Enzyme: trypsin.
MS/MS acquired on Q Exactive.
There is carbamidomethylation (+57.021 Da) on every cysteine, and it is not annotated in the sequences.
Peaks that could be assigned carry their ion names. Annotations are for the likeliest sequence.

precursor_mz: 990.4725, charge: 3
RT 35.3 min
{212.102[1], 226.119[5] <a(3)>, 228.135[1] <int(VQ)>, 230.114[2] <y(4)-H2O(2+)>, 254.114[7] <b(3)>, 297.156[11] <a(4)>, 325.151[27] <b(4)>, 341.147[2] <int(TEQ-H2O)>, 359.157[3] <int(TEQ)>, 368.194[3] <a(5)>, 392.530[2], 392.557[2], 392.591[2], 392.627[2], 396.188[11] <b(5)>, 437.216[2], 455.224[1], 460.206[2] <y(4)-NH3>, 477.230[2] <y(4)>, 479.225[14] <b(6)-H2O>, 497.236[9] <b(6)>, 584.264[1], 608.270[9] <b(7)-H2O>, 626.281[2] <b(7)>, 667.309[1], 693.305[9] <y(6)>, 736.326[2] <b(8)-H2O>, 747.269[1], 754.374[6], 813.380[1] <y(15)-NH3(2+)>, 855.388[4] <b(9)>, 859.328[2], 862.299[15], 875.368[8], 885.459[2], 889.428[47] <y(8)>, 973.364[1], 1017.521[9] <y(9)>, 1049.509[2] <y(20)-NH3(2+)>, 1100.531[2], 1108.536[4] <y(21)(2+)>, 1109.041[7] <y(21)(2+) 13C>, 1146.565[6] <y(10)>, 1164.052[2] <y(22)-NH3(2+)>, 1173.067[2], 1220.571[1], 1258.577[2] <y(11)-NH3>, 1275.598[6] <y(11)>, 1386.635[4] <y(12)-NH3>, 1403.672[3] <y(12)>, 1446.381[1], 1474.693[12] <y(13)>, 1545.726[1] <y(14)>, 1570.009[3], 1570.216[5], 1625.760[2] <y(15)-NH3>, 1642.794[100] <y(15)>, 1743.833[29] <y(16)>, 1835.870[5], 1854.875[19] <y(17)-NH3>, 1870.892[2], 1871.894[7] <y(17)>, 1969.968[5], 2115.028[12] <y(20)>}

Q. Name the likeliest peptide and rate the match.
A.
1. [Gln->pyro-Glu]-QAAAATEQTGSVQTPAAQEEKPVSENSEK: 0.99

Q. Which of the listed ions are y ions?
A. y4, y6, y8, y9, y10, y11, y12, y13, y14, y15, y16, y17, y20 and y21.

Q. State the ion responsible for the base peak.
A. The peak at m/z 1642.794 belongs to y(15), i.e. the last 15 residues (PAAQEEKPVSENSEK), charge 1+.